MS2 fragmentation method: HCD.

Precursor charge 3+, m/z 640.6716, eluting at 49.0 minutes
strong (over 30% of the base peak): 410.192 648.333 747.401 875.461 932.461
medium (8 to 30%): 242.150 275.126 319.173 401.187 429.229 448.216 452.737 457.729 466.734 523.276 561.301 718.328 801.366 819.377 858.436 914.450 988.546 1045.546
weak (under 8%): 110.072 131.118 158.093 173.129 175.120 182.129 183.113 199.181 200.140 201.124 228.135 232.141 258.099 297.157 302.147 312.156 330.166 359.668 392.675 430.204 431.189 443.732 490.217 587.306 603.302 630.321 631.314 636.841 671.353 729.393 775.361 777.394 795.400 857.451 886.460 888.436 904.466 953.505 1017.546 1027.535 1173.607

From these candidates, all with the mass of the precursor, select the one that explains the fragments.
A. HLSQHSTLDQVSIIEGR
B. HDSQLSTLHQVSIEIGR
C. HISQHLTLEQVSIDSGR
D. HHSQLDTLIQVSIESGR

Chosen: D (HHSQLDTLIQVSIESGR). Ion matches (b and y): 6 for A, 2 for B, 5 for C and 23 for D.

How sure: confident
Fragment annotation: {"175.120": "y1+", "232.141": "y2+", "319.173": "y3+", "448.216": "y4+", "561.301": "y5+", "648.333": "y6+", "747.401": "y7+", "875.461": "y8+", "988.546": "y9+", "275.126": "b2+", "490.217": "b4+", "603.302": "b5+", "718.328": "b6+", "359.668": "b6++", "819.377": "b7+", "410.192": "b7++", "932.461": "b8+", "466.734": "b8++", "1045.546": "b9+", "523.276": "b9++", "1173.607": "b10+", "587.306": "b10++", "636.841": "b11++", "158.093": "y1-NH3+", "430.204": "y4-H2O+", "431.189": "y4-NH3+", "630.321": "y6-H2O+", "729.393": "y7-H2O+", "857.451": "y8-H2O+", "858.436": "y8-NH3+", "429.229": "y8-H2O++", "801.366": "b7-H2O+", "401.187": "b7-H2O++", "914.450": "b8-H2O+", "457.729": "b8-H2O++", "1027.535": "b9-H2O+", "671.353": "b12-H2O++", "904.466": "a8+", "1017.546": "a9+", "173.129": "internal SI-CO", "183.113": "internal SI-H2O", "200.140": "internal QV-CO", "201.124": "internal SI", "228.135": "internal QV", "242.150": "internal QL", "312.156": "internal LDT-H2O", "330.166": "internal LDT", "110.072": "imm(H)"}